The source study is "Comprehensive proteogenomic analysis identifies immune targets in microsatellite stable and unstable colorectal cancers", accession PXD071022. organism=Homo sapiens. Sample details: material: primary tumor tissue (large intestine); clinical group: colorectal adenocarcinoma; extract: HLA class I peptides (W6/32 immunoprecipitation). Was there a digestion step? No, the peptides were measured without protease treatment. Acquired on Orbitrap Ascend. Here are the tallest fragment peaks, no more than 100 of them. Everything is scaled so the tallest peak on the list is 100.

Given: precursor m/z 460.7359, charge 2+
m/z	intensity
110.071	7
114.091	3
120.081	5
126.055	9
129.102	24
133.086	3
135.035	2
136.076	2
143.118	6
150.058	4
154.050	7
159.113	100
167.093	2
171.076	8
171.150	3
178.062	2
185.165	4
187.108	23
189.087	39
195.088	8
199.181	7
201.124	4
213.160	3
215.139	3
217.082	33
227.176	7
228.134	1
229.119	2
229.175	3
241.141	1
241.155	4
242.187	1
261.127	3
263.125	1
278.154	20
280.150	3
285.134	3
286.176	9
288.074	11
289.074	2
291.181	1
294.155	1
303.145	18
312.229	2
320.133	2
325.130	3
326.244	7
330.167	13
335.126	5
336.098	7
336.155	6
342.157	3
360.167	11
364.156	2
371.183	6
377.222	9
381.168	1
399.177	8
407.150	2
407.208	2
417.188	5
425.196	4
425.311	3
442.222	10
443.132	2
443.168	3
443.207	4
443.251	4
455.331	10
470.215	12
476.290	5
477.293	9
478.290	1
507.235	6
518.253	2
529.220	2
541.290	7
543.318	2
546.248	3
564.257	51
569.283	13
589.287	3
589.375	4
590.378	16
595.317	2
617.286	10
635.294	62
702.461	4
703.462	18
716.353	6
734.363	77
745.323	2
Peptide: SVVAGFGHF
P(correct): 99%
Alternatives: nothing close
Chemical formula: C44H61N11O11 | Calculated monoisotopic mass: 919.4552 Da | Mass error: +2.2 ppm | Share of listed intensity explained: 46% | Organism: Homo sapiens
Labelled peaks:
a2: 159.113
y7: 734.363
y6: 635.294
y5: 564.257
b2: 187.108
y2: 303.145
y3: 360.167
b3: 286.176
int. GFGH: 399.177
int. GH: 195.088
immonium H: 110.071
y4: 507.235
immonium F: 120.081
y2-H2O: 285.134
y3-H2O: 342.157
int. GH-CO: 167.093
int. VAG: 228.134
Looks chimeric with: SELLVVKM, charge 2, m/z 459.77; its peaks: y1 150.058, b2 217.082, y2 278.154, b3 330.167, y3 377.222, b4 443.251, y4 476.290, y5 589.375, y6 702.461